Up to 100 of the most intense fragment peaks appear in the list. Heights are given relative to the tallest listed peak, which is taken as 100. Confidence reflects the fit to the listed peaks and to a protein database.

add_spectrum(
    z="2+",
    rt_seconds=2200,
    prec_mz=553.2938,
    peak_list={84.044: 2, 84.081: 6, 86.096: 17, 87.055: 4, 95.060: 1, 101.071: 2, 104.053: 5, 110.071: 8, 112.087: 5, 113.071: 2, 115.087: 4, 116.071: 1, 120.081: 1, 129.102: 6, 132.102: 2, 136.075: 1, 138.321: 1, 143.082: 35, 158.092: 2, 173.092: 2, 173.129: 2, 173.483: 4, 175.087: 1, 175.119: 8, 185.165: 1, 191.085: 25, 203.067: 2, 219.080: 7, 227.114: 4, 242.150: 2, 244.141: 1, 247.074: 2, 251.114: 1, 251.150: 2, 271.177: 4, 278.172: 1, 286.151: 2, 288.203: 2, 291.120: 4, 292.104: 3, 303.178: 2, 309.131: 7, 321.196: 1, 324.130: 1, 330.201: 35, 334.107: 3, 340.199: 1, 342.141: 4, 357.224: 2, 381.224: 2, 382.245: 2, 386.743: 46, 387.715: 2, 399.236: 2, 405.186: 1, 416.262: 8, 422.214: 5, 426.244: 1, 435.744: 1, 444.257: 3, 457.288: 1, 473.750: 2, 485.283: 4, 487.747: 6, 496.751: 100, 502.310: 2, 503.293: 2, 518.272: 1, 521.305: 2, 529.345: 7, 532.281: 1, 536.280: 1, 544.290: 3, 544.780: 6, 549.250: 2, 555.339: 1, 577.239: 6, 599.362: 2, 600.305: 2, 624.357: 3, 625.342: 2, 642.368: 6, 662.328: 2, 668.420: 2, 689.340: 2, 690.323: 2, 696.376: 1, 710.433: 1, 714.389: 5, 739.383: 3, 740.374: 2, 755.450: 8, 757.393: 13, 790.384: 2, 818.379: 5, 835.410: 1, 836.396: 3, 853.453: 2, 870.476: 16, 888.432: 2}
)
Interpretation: SMDSRLQRI, probability 0.99
Modifications: none | Monoisotopic mass: 1104.5710 Da | Cleavages seen: 6 of 8 | Species: Homo sapiens | Observed mass: 1104.573 Da | Order taken from the database: S1-M2, S4-R5
Fragment matches: 84.044 immonium Q-NH3, 86.096 immonium L/I, 101.071 immonium Q, 104.053 immonium M, 112.087 immonium R-NH3, 132.102 y1, 191.085 a2, 219.080 b2, 271.177 y2-NH3, 288.203 y2, 334.107 b3, 357.224 int(SRL), 386.743 y6²⁺, 399.236 y3-NH3, 416.262 y3, 435.744 y7-NH3²⁺, 444.257 y7²⁺, 485.283 int(SRLQ), 487.747 b8²⁺, 529.345 y4, 544.290 precursor-H2O²⁺, 544.780 precursor-NH3²⁺, 577.239 b5, 662.328 a6, 668.420 y5-NH3, 690.323 b6, 755.450 y6-NH3, 790.384 a7, 818.379 b7, 870.476 y7-NH3

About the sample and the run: The sample was obtained from Homo sapiens. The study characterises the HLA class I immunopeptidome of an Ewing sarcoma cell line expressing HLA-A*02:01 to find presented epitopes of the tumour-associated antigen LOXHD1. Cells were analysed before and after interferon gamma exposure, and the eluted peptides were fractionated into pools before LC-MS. The sample: run type: fraction series; strain: SK-N-MC expressing HLA-A*02:01; material: cells; health: Ewing sarcoma; treatment: interferon gamma; dose: 100 IU/mL; time: 24 h; extract: HLA class I peptides (bb7.2 immunoprecipitation); fraction: 6. Measurement was carried out with no protease digestion. MS/MS on Orbitrap Fusion, fragmentation by HCD.